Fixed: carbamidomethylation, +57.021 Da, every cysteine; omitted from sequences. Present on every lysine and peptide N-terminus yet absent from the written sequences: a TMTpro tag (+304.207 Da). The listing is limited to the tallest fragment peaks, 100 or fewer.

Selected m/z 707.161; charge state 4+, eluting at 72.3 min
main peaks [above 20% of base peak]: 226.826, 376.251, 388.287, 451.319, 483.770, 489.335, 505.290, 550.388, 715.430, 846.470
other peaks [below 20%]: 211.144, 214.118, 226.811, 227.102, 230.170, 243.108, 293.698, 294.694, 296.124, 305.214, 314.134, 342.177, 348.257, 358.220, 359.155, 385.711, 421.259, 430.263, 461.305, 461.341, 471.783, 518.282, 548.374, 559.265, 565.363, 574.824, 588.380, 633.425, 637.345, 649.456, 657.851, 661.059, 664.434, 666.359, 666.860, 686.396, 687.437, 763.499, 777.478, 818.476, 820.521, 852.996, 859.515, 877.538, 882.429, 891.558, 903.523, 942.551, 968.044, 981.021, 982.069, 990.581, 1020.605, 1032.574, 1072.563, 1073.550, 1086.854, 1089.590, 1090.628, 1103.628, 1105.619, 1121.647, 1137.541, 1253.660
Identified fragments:
451.32,y1
550.39,y2
649.46,y3
763.50,y4
891.56,y5
1020.61,y6
1121.65,y7
777.48,y8^2+
877.54,y10^2+
990.58,y12^2+
376.25,b1
489.34,b2
715.43,b4
846.47,b5
1072.56,b7
853.00,b10^2+
903.52,b11^2+
968.04,b12^2+
1103.63,y7-18
982.07,y12-17^2+
348.26,a1
461.34,a2
687.44,a4
818.48,a5
942.55,precursor^3+
211.14,internal-LP
214.12,internal-NV
227.10,internal-PE
243.11,internal-QN
296.12,internal-PES-18
314.13,internal-PES
342.18,internal-QNV
359.16,internal-TEQ
633.43,internal-SLK
859.52,internal-PESLK
305.21,cleaved tag
Plausible peptides:
1. ALPEMPESLKTEQNVVK (prob. 99%)
PTMs: only the fixed ones
Chemical formula: C107[13C]21H216N24[15N]6O37S
Theoretical neutral mass: 2824.6190 Da
Intensity explained: 67%
From protein: Regulator of cysteine desulfurase activity (sufE, Q6MLP6)
Observed mass: 2824.615 Da

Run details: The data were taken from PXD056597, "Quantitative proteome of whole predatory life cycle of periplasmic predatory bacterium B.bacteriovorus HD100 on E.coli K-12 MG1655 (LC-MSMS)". The sample analysed here came from Bdellovibrio bacteriovorus HD100. Recorded for this sample: strain: HD100 and K-12 MG1655; material: cell pellet; genotype: wild type; medium: Ca/HEPES buffer. The proteins were cleaved with trypsin. Acquisition was done on Orbitrap Fusion Lumos.